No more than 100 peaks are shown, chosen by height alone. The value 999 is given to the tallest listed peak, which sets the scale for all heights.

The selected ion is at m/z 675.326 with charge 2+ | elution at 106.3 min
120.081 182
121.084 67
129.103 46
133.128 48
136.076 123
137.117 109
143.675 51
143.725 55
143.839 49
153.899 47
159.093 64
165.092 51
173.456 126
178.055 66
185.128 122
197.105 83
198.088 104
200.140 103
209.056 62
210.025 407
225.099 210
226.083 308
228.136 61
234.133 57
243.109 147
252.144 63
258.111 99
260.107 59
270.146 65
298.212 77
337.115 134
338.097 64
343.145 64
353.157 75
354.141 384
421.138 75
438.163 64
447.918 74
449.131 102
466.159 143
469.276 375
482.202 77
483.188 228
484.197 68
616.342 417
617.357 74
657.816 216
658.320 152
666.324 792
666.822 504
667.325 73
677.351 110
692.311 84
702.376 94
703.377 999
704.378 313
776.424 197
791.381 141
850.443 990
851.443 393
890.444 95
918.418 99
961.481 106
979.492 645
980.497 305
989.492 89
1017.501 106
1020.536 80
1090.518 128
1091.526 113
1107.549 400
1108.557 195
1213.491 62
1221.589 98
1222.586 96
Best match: QNQEFSFGNLR[+10.0083] (confidence 99%)
Formula: C52[13C]6H86N14[15N]4O19 | Monoisotopic mass: 1348.6399 Da | Share of listed intensity explained: 68% | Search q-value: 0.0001 | Protein: CWF19-like protein 2 (CWF19L2, Q2TBE0) | Protein's organism: Homo sapiens | Stretches of unproven order: G8-N9
Assignments:
- 185.13: y1
- 298.21: y2
- 469.28: y4
- 616.34: y5
- 703.38: y6
- 850.44: y7
- 979.49: y8
- 1107.55: y9
- 1221.59: y10
- 243.11: b2
- 961.48: y8-H2O
- 1090.52: y9-NH3
- 225.10: b2-H2O
- 226.08: b2-NH3
- 353.16: b3-H2O
- 354.14: b3-NH3
- 482.20: b4-H2O
- 483.19: b4-NH3
- 666.32: prec-H2O++
- 200.14: internal NL-CO
- 228.14: internal NL
- 258.11: internal QE
- 120.08: imm(F)
- 666.82: prec-H2O++ iso1
- 667.33: prec-H2O++ iso2
- 704.38: y6 iso1
- 851.44: y7 iso1
- 980.50: y8 iso1
- 1091.53: y9-NH3 iso1
- 1108.56: y9 iso1
- 1222.59: y10 iso1

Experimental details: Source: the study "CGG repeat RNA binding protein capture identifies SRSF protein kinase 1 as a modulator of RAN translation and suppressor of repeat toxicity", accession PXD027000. The sample was obtained from Homo sapiens. Triplex SILAC HEK293T, PP7-tagged RNA baits captured with PCP-3xFLAG on M2 FLAG beads; on-bead DTT reduction and trypsin digestion; 50 cm PepMap C18 nano-LC, 180 min gradient; Orbitrap Fusion. Conditions of this sample: strain: HEK293T; material: cells; extract: FLAG pull-down of PP7-tagged RNA. The peptides result from digestion with trypsin. Fragmentation by HCD; spectra measured on Orbitrap Fusion.